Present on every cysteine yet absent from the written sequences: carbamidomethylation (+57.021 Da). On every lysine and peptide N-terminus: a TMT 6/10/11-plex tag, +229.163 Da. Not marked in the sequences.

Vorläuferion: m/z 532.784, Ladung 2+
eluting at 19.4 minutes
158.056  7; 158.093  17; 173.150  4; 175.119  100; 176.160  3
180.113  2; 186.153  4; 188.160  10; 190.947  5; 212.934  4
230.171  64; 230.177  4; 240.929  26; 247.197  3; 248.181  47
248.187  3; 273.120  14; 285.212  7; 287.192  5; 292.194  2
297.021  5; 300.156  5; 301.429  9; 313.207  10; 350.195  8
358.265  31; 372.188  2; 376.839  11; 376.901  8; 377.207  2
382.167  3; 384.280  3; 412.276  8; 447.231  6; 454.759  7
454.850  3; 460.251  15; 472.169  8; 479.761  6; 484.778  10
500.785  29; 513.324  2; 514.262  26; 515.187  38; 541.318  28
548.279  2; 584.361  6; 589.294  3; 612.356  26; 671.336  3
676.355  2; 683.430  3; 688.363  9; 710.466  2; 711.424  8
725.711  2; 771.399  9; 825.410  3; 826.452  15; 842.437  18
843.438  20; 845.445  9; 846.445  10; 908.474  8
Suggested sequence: M[Oxidation]VEAVDR
Confidence in the match: confident, 99%
Modifications: oxidation on M1
Chemical formula: C41[13C]4H78N11[15N]O15S
Monoisotopic mass: 1063.5535 Da
Measured neutral mass: 1063.553 Da
Annotated peaks: y1-NH3+ = 158.093, y1+ = 175.119, tag ion = 230.171, y2-NH3+ = 273.120, int VEA = 300.156, y3-NH3+ = 372.188, b1+ = 377.207, b2-CH4SO+ = 412.276, y4+ = 460.251, p-CH4SO++ = 500.785, b3-CH4SO+ = 541.318, y5+ = 589.294, b4-CH4SO+ = 612.356, y6-NH3+ = 671.336, b4+ = 676.355, y6+ = 688.363, b5-CH4SO+ = 711.424, b6-CH4SO+ = 826.452

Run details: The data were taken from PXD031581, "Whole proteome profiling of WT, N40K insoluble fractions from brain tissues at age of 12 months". The sample was obtained from Mus musculus. Digest: trypsin. MS/MS on Q Exactive HF, fragmentation by HCD.